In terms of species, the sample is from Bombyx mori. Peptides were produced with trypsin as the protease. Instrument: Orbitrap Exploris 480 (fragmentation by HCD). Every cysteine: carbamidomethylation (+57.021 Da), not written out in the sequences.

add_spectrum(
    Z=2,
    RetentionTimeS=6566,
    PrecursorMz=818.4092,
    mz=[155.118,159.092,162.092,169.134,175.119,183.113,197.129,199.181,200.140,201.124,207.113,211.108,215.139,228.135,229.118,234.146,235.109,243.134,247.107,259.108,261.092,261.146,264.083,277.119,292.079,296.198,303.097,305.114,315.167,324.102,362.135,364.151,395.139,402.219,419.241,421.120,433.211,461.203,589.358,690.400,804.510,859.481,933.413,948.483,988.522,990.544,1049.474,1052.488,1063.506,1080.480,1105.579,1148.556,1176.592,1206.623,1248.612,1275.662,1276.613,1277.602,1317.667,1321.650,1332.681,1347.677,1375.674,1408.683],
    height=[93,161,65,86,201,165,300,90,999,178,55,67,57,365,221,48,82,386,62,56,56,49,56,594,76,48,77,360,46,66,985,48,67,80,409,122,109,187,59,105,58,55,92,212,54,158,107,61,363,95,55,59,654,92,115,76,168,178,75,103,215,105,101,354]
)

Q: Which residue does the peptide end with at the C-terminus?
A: L/I = leucine or isoleucine.

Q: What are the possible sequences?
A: {"NLSDTDMRFPVVEI": 0.99}

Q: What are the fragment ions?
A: a2 at 200.140, b2-NH3 at 211.108, b2 at 228.135, y2-H2O at 243.134, y2 at 261.146, int PVV at 296.198, b3 at 315.167, b8 at 933.413, y8 at 990.544, a9 at 1052.488, b9 at 1080.480, y9 at 1105.579, y10 at 1206.623, a11 at 1248.612, b11 at 1276.613, y11 at 1321.650, a12 at 1347.677, b12 at 1375.674, y12 at 1408.683

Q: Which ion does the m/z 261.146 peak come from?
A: The peak at m/z 261.146 belongs to y2, i.e. the last 2 residues (EI), charge 1+.